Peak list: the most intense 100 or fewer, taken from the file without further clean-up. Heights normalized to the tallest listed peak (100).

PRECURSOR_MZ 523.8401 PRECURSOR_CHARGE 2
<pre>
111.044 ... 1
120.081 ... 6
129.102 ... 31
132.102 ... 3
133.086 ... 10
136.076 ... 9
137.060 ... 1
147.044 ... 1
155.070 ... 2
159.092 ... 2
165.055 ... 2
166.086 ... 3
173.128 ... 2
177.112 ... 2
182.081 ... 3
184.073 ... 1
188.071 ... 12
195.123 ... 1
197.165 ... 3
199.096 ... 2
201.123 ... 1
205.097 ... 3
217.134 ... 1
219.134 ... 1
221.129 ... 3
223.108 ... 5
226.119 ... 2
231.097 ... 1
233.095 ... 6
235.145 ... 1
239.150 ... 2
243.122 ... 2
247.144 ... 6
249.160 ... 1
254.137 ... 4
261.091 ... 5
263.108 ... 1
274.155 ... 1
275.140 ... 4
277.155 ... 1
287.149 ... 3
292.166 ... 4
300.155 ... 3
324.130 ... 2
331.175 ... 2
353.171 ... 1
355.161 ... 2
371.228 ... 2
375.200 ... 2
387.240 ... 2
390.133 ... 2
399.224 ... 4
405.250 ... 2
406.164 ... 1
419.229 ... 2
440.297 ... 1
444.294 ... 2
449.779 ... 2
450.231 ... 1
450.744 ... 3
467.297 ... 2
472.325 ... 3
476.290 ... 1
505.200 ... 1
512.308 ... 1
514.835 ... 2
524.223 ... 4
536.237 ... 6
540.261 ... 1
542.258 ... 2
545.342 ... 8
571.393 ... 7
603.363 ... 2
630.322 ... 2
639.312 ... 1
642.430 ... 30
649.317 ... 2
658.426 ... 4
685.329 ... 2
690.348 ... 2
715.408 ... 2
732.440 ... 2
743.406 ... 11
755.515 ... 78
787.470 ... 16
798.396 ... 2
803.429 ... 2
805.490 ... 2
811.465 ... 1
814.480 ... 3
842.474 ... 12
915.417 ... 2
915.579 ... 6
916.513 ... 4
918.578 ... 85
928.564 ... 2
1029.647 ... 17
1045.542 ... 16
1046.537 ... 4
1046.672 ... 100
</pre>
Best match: KYLAVRLAL
Estimated confidence: 99%
Also possible: -
Calculated monoisotopic mass: 1045.6648 Da
Precursor mass error: +0.8 ppm
Backbone bonds with an ion: 6 of 8
From protein: E3 ubiquitin-protein ligase RING2 (RNF2, Q99496)
Measured neutral mass: 1045.666 Da
Order not shown by the fragments: R6-A8
Fragment assignments: 132.102 = y1 | 136.076 = imm(Y) | 274.155 = b2-H2O | 275.140 = b2-NH3 | 292.166 = b2 | 387.240 = b3-H2O | 405.250 = b3 | 440.297 = int LAVR | 449.779 = b8-NH3++ | 472.325 = y4 | 476.290 = b4 | 514.835 = p-H2O++ | 571.393 = y5 | 642.430 = y6 | 755.515 = y7 | 915.579 = b8 | 918.578 = y8 | 1046.672 = p
Likely interfering peptide: MEEIGRISI/2 at m/z 524.28, with 219.134 = y2 | 261.091 = b2 | 390.133 = b3 | 545.342 = y5 | 658.426 = y6 | 787.470 = y7 | 916.513 = y8

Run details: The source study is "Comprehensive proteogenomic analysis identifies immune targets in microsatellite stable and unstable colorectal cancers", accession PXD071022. Organism(s): Homo sapiens. The sample: material: primary tumor tissue (sigmoid colon); clinical group: colon adenocarcinoma; extract: HLA class I peptides (W6/32 immunoprecipitation). No enzymatic digestion preceded the measurement of these peptides. Measured on Orbitrap Ascend.